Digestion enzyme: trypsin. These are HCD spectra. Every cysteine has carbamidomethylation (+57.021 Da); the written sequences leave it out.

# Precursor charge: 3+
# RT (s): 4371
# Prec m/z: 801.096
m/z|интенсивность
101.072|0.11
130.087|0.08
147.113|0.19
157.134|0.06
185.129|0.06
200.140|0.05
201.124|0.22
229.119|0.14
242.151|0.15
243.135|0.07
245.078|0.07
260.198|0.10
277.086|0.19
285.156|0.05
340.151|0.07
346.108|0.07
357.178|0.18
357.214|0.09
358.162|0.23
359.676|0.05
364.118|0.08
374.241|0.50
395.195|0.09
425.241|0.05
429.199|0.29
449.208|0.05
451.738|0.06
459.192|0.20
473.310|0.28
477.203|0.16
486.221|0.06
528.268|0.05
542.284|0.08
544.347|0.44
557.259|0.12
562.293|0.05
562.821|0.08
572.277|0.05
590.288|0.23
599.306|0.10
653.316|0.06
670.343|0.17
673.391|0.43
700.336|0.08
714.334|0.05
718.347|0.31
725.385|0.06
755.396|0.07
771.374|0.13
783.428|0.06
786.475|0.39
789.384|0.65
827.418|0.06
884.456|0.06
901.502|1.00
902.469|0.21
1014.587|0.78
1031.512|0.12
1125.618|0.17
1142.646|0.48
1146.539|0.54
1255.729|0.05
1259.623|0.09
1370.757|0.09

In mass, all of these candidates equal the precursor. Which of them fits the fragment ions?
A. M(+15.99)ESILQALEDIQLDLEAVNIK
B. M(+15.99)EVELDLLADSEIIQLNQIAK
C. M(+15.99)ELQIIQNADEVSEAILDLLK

Answer: A (M(+15.99)ESILQALEDIQLDLEAVNIK).

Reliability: 0.99
Peak assignments: {"y1 +K": 147.113, "y2 +I": 260.198, "y3 +N": 374.241, "y4 +V": 473.310, "y5 +A": 544.347, "y6 +E": 673.391, "y7 +L": 786.475, "y8 +D": 901.502, "y9 +L": 1014.587, "y10 +Q": 1142.646, "y11 +I": 1255.729, "y12 +D": 1370.757, "b2 +M(+15.99)E": 277.086, "b3 +S": 364.118, "b4 +I": 477.203, "b5 +L": 590.288, "b6 +Q": 718.347, "b7 +A": 789.384, "b8 +L": 902.469, "b9 +E": 1031.512, "b10 +D": 1146.539, "b11 +I": 1259.623, "y1-NH3": 130.087, "y3-NH3": 357.214, "y10-NH3": 1125.618, "y10-H2O^2": 562.821, "b3-H2O": 346.108, "b4-H2O": 459.192, "b5-H2O": 572.277, "b6-H2O": 700.336, "b7-CH4SO": 725.385, "b7-H2O": 771.374, "b8-H2O": 884.456, "a4": 449.208, "a5": 562.293, "internal-AL-CO": 157.134, "internal-AL": 185.129, "internal-SI": 201.124, "internal-DI": 229.119, "internal-LQ": 242.151, "internal-LE": 243.135, "internal-ED": 245.078, "internal-AVN": 285.156, "internal-LED-H2O": 340.151, "internal-DIQ": 357.178, "internal-LED": 358.162, "internal-ALED": 429.199, "internal-EDIQ": 486.221, "immonium Q": 101.072}